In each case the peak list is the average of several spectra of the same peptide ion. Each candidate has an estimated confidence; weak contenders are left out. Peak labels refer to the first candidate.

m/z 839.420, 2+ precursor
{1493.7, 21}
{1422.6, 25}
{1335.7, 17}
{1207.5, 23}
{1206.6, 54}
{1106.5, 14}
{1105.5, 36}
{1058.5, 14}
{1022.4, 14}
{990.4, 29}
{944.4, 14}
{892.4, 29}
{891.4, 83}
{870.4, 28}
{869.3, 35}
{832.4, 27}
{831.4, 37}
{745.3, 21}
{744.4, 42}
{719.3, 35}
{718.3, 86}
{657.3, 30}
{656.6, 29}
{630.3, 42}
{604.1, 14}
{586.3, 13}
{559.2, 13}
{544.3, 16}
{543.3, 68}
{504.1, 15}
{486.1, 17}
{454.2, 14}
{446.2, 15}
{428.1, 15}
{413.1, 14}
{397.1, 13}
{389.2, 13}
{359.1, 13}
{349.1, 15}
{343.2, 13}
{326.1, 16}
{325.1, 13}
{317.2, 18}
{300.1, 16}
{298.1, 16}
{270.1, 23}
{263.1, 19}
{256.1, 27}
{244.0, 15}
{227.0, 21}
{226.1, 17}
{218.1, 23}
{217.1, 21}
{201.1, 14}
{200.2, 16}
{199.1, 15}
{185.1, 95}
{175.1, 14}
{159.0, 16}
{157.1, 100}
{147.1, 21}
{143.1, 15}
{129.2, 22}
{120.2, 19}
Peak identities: 147.1 (y1+ +K) | 218.1 (y2+ +A) | 317.2 (y3+ +V) | 446.2 (y4+ +E) | 543.3 (y5+ +P) | 630.3 (y6+ +S) | 744.4 (y7+ +N) | 891.4 (y8+ +F) | 990.4 (y9+ +V) | 1105.5 (y10+ +D) | 1206.6 (y11+ +T) | 1335.7 (y12+ +E) | 1422.6 (y13+ +S) | 1493.7 (y14+ +A) | 185.1 (b2+ +AI) | 256.1 (b3+ +A) | 343.2 (b4+ +S) | 200.2 (y2-H2O+) | 300.1 (y3-NH3+) | 325.1 (b4-H2O+) | 454.2 (b5-H2O+) | 157.1 (a2+) | 831.4 (precursor-NH3++) | 544.3 (y5+ isotope) | 745.3 (y7+ isotope) | 892.4 (y8+ isotope) | 1106.5 (y10+ isotope) | 1207.5 (y11+ isotope)
Rank 1: AIASETDVFNSPEVAK
Est. probability: 99%
Alternatives: none in contention
Modifications: none
Theoretical neutral mass: 1676.8257 Da
Intensity explained: 56%
Backbone bonds with an ion: 14 of 15

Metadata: Organism(s): Zea mays. Dissociation method: HCD. MS2 resolution: low (0.5 m/z tolerance).